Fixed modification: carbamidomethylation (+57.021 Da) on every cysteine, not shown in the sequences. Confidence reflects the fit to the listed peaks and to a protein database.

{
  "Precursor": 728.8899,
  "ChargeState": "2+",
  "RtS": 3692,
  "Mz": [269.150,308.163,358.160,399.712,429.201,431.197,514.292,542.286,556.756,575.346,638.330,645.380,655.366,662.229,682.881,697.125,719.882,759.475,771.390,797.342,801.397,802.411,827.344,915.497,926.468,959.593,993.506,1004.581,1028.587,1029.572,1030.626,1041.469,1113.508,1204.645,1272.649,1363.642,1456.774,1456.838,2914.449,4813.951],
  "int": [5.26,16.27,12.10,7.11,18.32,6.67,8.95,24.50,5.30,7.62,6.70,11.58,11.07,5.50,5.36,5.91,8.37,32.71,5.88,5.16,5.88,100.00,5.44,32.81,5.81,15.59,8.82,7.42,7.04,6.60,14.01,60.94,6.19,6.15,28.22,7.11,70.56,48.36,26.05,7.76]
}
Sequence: ALDELIPDWKEK
P(correct): 90%
Other possibilities: nothing close
Elemental formula: C67H105N15O21
Explained intensity: 47%
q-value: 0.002
Measured neutral mass: 1455.765 Da
Peak assignments:
* 358.16 = internal-LDE
* 429.20 = b4
* 514.29 = a5
* 542.29 = b5
* 655.37 = b6
* 719.88 = precursor-H2O(2+)
* 802.41 = y6
* 915.50 = y7
* 1028.59 = y8
* 1272.65 = y10
* 1456.77 = precursor

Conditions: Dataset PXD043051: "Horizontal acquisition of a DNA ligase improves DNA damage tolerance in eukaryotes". Sample: Adineta vaga. The sample: material: whole animal soluble protein extract. For digestion, trypsin was used. Acquisition instrument: timsTOF Pro.